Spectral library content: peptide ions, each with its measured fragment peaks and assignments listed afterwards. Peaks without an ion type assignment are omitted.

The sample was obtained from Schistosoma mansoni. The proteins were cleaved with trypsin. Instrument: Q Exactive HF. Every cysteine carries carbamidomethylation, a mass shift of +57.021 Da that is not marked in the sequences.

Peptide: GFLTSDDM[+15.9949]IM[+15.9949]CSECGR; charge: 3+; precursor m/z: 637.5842
175.1189 = 0.12 [y1]
177.1017 = 0.91 [a2]
187.1437 = 0.08 [internal LT-CO]
197.1275 = 0.07 [internal LT-H2O]
205.0968 = 0.38 [b2]
215.1385 = 0.17 [internal LT]
232.1400 = 0.11 [y2]
318.0937 = 0.12 [internal SDD]
392.1700 = 0.14 [y3]
521.2122 = 0.15 [y4]
608.2445 = 0.26 [y5]
768.2750 = 1.00 [y6]
851.3128 = 0.69 [y7-CH4SO]
915.3083 = 0.69 [y7]
964.3947 = 0.20 [y8-CH4SO]
Posterior probability: 0.99

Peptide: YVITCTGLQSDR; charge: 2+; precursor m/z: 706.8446
101.0710 = 0.01 [Imm-Q]
133.0425 = 0.02 [Imm-C(cam)]
136.0753 = 0.37 [Imm-Y]
175.1185 = 0.11 [y1]
187.1437 = 0.02 [internal IT-CO]
215.1384 = 0.03 [internal IT]
235.1435 = 0.60 [a2]
263.1381 = 0.37 [b2]
377.1776 = 0.04 [y3]
505.2373 = 0.06 [y4]
618.3214 = 0.03 [y5]
675.3392 = 0.27 [y6]
776.3856 = 0.28 [y7]
919.3929 = 0.04 [y8-NH3]
936.4167 = 0.44 [y8]
1037.4641 = 1.00 [y9]
1150.5520 = 0.80 [y10]
Posterior probability: 0.99

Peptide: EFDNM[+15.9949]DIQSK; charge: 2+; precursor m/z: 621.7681
86.0956 = 0.43 [Imm-L/I]
88.0395 = 0.11 [Imm-D]
101.0710 = 0.06 [Imm-Q]
102.0549 = 0.27 [a1]
120.0807 = 0.87 [Imm-F]
129.1023 = 0.46 [y1-H2O]
130.0861 = 0.24 [y1-NH3]
147.1121 = 0.35 [y1]
198.0867 = 0.08 [internal QS-H2O]
216.0974 = 0.07 [internal QS]
216.1336 = 0.24 [y2-H2O]
229.1188 = 0.07 [internal DI]
234.1442 = 0.89 [y2]
242.1501 = 0.06 [internal IQ]
249.1225 = 1.00 [a2]
259.1073 = 0.37 [b2-H2O]
263.0698 = 0.06 [internal M[+15.9949]D]
344.1924 = 0.46 [y3-H2O]
345.1758 = 0.73 [y3-NH3]
362.2019 = 0.54 [y3]
374.1339 = 0.08 [b3-H2O]
377.1121 = 0.09 [internal DNM[+15.9949]]
475.2877 = 0.42 [y4]
492.1401 = 0.33 [internal DNM[+15.9949]D]
590.3116 = 0.67 [y5]
673.3526 = 0.14 [y6-CH4SO]
737.3467 = 0.10 [y6]
787.3909 = 0.25 [y7-CH4SO]
851.3960 = 0.32 [y7]
902.4164 = 0.84 [y8-CH4SO]
966.4147 = 0.31 [y8]
Posterior probability: 0.99

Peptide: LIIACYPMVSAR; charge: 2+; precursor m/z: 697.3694
133.0428 = 0.08 [Imm-C(cam)]
136.0753 = 0.91 [Imm-Y]
175.1185 = 0.19 [y1]
199.1800 = 0.52 [a2]
227.1749 = 0.47 [b2]
246.1548 = 0.07 [y2]
660.3513 = 0.84 [y6]
823.4108 = 0.29 [y7]
983.4446 = 0.79 [y8]
1054.4751 = 1.00 [y9]
1167.5586 = 0.88 [y10]
Posterior probability: 0.99